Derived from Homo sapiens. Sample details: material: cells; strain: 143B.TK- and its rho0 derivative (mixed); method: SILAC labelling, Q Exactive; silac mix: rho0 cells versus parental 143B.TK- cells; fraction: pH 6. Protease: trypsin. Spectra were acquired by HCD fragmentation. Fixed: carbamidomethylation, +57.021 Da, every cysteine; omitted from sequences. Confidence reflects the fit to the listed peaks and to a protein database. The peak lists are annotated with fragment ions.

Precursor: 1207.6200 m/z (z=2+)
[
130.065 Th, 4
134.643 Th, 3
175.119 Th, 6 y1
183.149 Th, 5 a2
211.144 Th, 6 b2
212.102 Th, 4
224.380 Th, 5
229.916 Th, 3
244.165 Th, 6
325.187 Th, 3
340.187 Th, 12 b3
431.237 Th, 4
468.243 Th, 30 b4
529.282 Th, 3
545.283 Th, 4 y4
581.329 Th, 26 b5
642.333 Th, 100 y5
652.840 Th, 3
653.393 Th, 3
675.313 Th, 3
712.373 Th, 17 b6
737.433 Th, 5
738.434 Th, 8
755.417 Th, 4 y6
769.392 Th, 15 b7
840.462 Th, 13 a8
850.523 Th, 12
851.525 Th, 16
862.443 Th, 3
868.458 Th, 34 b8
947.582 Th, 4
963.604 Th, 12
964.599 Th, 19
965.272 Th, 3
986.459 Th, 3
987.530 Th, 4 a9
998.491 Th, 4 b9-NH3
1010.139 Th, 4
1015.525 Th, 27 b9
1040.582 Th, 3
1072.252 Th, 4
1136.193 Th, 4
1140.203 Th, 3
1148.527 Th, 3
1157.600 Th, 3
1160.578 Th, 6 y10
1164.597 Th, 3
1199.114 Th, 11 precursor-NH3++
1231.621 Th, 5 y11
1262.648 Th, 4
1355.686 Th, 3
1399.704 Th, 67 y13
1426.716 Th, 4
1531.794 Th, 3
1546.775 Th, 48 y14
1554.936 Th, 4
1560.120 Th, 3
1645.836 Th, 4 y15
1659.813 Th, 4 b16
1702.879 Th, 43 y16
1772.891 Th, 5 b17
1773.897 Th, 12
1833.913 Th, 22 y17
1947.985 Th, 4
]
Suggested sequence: PLEQLMGVFPAASGNFLPPSWR
Posterior probability: 0.99
Runners-up: none found
Precursor mass error: +0.1 ppm
Matched intensity: 73%
Species: Homo sapiens